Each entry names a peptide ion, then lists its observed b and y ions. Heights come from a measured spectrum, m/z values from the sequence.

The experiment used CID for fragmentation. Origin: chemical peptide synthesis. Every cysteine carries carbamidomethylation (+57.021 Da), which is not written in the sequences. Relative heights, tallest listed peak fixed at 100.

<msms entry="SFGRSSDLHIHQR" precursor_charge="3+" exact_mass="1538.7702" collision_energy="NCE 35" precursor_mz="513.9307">
<masses>1100.548 1092.554 1005.522 987.464 918.490 850.405 803.464 737.321 726.876 690.379 683.337 653.342 622.294 619.307 553.320 550.778 535.262 503.265 494.236 459.749 448.230 440.236 425.706 402.235 369.164 345.693 311.651 303.178 292.129 277.164 268.135 235.108 224.619 220.622 175.119 152.092</masses>
<heights>1 1 1 3 1 19 1 96 1 4 7 11 1 9 60 13 1 3 50 2 2 56 1 100 1 24 1 7 1 3 1 3 1 1 4 1</heights>
<ion>"b10" "y9" "y8" "b9" "y7" "b8" "y6" "b7" "y12(2+)" "y5" "b12(2+)" "y11(2+)" "b6" "b11(2+)" "y4" "b10(2+)" "b5" "y8(2+)" "b9(2+)" "y7(2+)" "b4" "y3" "b8(2+)" "y6(2+)" "b7(2+)" "y5(2+)" "b6(2+)" "y2" "b3" "y4(2+)" "b5(2+)" "b2" "b4(2+)" "y3(2+)" "y1" "y2(2+)"</ion>
</msms>

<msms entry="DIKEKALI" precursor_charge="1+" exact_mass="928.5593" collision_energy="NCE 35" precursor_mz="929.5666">
<masses>814.540 798.472 701.456 685.388 614.351 573.361 486.256 444.318 357.213 316.223</masses>
<heights>19 100 9 27 17 7 11 6 2 1</heights>
<ion>"y7" "b7" "y6" "b6" "b5" "y5" "b4" "y4" "b3" "y3"</ion>
</msms>

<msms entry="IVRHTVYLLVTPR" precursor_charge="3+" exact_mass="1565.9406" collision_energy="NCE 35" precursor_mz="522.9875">
<masses>1194.736 1095.667 1061.635 982.583 960.588 869.499 861.519 727.436 706.436 698.456 696.922 677.901 648.395 607.367 599.851 597.872 585.372 548.337 531.321 506.320 491.795 472.288 435.253 431.263 373.219 369.261 353.722 349.732 304.187 293.190 272.172 253.664 213.160 187.113 185.134 175.119</masses>
<heights>1 1 1 7 1 9 39 4 25 24 2 5 5 5 2 33 77 68 1 10 93 100 59 9 41 2 34 4 8 3 7 1 3 1 2 3</heights>
<ion>"b10" "b9" "y9" "b8" "y8" "b7" "y7" "y12(2+)" "b6" "y6" "b12(2+)" "y11(2+)" "b11(2+)" "b5" "y10(2+)" "b10(2+)" "y5" "b9(2+)" "y9(2+)" "b4" "b8(2+)" "y4" "b7(2+)" "y7(2+)" "y3" "b3" "b6(2+)" "y6(2+)" "b5(2+)" "y5(2+)" "y2" "b4(2+)" "b2" "y3(2+)" "b3(2+)" "y1"</ion>
</msms>

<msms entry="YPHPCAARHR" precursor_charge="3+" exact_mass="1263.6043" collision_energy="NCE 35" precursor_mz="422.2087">
<masses>655.266 551.278 545.754 502.751 495.235 477.224 468.279 434.222 399.174 398.182 385.696 328.136 312.178 305.680 270.162 261.123 248.121 175.119 156.593</masses>
<heights>1 10 11 82 6 3 4 100 7 14 6 5 1 3 1 15 1 10 1</heights>
<ion>"b5" "y9(2+)" "b9(2+)" "y8(2+)" "b4" "b8(2+)" "y3" "y7(2+)" "b7(2+)" "b3" "y6(2+)" "b5(2+)" "y2" "y5(2+)" "y4(2+)" "b2" "b4(2+)" "y1" "y2(2+)"</ion>
</msms>

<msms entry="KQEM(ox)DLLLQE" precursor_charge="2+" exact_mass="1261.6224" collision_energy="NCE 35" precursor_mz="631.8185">
<masses>1134.535 1115.577 1006.476 987.518 877.434 874.434 761.350 730.398 648.266 615.371 558.292 533.239 502.287 494.263 389.203 386.203 381.179 276.119 257.161</masses>
<heights>42 26 3 34 1 26 12 2 8 60 100 7 43 8 21 4 2 18 2</heights>
<ion>"y9" "b9" "y8" "b8" "y7" "b7" "b6" "y6" "b5" "y5" "b9(2+)" "b4" "y4" "b8(2+)" "y3" "b3" "b6(2+)" "y2" "b2"</ion>
</msms>

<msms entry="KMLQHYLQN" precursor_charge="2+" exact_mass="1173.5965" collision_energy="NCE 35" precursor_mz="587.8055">
<masses>1046.509 1042.550 915.468 914.492 802.384 801.408 674.326 638.344 537.267 523.758 521.779 501.285 457.749 401.207 374.203 373.227 261.119 260.143</masses>
<heights>9 7 20 34 11 17 16 15 10 4 100 6 12 2 5 4 8 1</heights>
<ion>"y8" "b8" "y7" "b7" "y6" "b6" "y5" "b5" "y4" "y8(2+)" "b8(2+)" "b4" "b7(2+)" "b6(2+)" "y3" "b3" "y2" "b2"</ion>
</msms>

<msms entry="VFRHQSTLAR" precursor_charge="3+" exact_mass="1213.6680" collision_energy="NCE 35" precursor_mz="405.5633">
<masses>969.526 856.442 812.437 755.395 675.378 668.363 558.307 547.320 540.304 520.785 485.267 484.773 460.288 428.725 403.245 378.201 359.240 338.193 334.685 274.164 270.656 247.144 246.156 230.648 202.126 180.124 175.119</masses>
<heights>1 1 2 1 12 3 100 82 99 11 65 91 69 16 1 77 36 18 67 2 27 13 33 3 1 2 15</heights>
<ion>"b8" "b7" "y7" "b6" "y6" "b5" "y9(2+)" "y5" "b4" "b9(2+)" "b8(2+)" "y8(2+)" "y4" "b7(2+)" "b3" "b6(2+)" "y3" "y6(2+)" "b5(2+)" "y5(2+)" "b4(2+)" "b2" "y2" "y4(2+)" "b3(2+)" "y3(2+)" "y1"</ion>
</msms>

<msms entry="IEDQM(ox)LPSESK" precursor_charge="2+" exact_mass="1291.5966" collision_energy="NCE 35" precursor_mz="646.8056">
<masses>1179.520 1146.498 1059.466 1050.477 935.450 930.424 843.392 807.392 746.339 660.356 633.255 590.264 547.272 525.742 486.219 468.229 450.219 404.199 363.187 358.161 274.140 243.134 234.145</masses>
<heights>2 4 17 60 19 4 3 26 37 32 24 13 100 24 13 4 7 1 3 6 1 16 19</heights>
<ion>"y10" "b10" "b9" "y9" "y8" "b8" "b7" "y7" "b6" "y6" "b5" "y10(2+)" "y5" "y9(2+)" "b4" "y8(2+)" "y4" "y7(2+)" "y3" "b3" "y5(2+)" "b2" "y2"</ion>
</msms>

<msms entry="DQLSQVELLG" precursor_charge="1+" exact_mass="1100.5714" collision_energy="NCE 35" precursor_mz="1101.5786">
<masses>1026.547 986.552 913.463 858.493 800.378 745.409 671.336 658.377 572.267 530.318 444.209 431.250 357.177</masses>
<heights>100 1 33 1 5 1 4 1 1 1 1 1 1</heights>
<ion>"b9" "y9" "b8" "y8" "b7" "y7" "b6" "y6" "b5" "y5" "b4" "y4" "b3"</ion>
</msms>

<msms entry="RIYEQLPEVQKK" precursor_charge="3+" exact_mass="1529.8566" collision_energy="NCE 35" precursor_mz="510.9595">
<masses>1256.663 1128.605 1029.536 900.494 841.514 803.441 728.430 692.883 690.357 687.885 631.377 631.343 564.806 562.298 549.811 515.272 502.335 485.290 450.751 433.256 421.261 403.266 402.224 364.719 345.682 316.192 281.653 275.208 270.192 217.132 202.137 147.113</masses>
<heights>1 1 1 1 5 32 83 15 66 1 13 13 4 16 6 1 100 12 9 14 13 5 11 90 15 2 2 3 5 3 1 2</heights>
<ion>"b10" "b9" "b8" "b7" "y7" "b6" "y6" "b11(2+)" "b5" "y11(2+)" "y5" "y10(2+)" "b9(2+)" "b4" "y9(2+)" "b8(2+)" "y4" "y8(2+)" "b7(2+)" "b3" "y7(2+)" "y3" "b6(2+)" "y6(2+)" "b5(2+)" "y5(2+)" "b4(2+)" "y2" "b2" "b3(2+)" "y3(2+)" "y1"</ion>
</msms>

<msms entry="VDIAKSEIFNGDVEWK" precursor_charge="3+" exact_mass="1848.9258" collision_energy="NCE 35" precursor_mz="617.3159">
<masses>1517.748 1388.706 1323.622 1289.637 1236.589 1174.610 1117.589 1003.546 994.463 875.936 856.477 852.417 847.394 818.422 761.880 759.378 743.393 733.352 726.362 694.856 676.330 662.314 645.322 614.351 587.809 561.303 559.298 554.277 527.319 502.277 497.735 462.235 428.742 424.201 399.224 372.200 367.179 333.192 328.187 281.155 264.163 215.103</masses>
<heights>1 1 1 1 1 1 1 10 6 25 36 6 30 100 45 8 11 32 14 2 11 3 5 1 4 8 14 5 2 11 28 5 5 13 4 4 1 8 6 1 1 11</heights>
<ion>"b14" "b13" "y11" "b12" "y10" "b11" "b10" "b9" "y8" "y15(2+)" "b8" "b15(2+)" "y7" "y14(2+)" "y13(2+)" "b14(2+)" "b7" "y6" "y12(2+)" "b13(2+)" "y5" "y11(2+)" "b12(2+)" "b6" "b11(2+)" "y4" "b10(2+)" "y9(2+)" "b5" "b9(2+)" "y8(2+)" "y3" "b8(2+)" "y7(2+)" "b4" "b7(2+)" "y6(2+)" "y2" "b3" "y4(2+)" "b5(2+)" "b2"</ion>
</msms>

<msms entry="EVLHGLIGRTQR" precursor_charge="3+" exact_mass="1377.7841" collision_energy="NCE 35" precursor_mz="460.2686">
<masses>1076.621 900.537 843.516 819.472 762.451 730.432 649.367 617.348 602.844 575.844 538.814 536.283 519.302 488.290 479.261 450.772 410.240 404.225 365.720 342.202 325.187 309.178 303.178 240.134 229.118 175.119</masses>
<heights>1 1 1 1 1 1 1 6 7 24 8 5 27 7 5 100 5 4 7 2 1 5 4 1 5 13</heights>
<ion>"b10" "y8" "y7" "b8" "b7" "y6" "b6" "y5" "b11(2+)" "y10(2+)" "b10(2+)" "b5" "y9(2+)" "b9(2+)" "b4" "y8(2+)" "b8(2+)" "y3" "y6(2+)" "b3" "b6(2+)" "y5(2+)" "y2" "b4(2+)" "b2" "y1"</ion>
</msms>